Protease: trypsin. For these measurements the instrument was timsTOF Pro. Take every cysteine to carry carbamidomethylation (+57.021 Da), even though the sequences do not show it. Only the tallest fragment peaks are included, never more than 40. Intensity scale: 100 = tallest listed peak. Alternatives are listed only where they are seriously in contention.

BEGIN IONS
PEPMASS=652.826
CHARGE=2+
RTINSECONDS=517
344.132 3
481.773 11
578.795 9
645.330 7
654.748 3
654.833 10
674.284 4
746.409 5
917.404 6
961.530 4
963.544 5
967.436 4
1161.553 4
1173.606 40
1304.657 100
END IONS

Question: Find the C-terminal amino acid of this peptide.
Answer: It is lysine (K).

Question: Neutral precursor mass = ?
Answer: Applying (m/z − 1.00728) × 2 yields 1303.637 Da.

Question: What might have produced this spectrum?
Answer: MPDSKDKDQLK (prob. 99%)

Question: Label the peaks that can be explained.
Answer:
y6	746.409
y8	961.530
y10	1173.606
b3	344.132
b6	674.284
b8	917.404
y10-NH3^2	578.795
precursor	1304.657

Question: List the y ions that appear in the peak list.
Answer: y6, y8 and y10.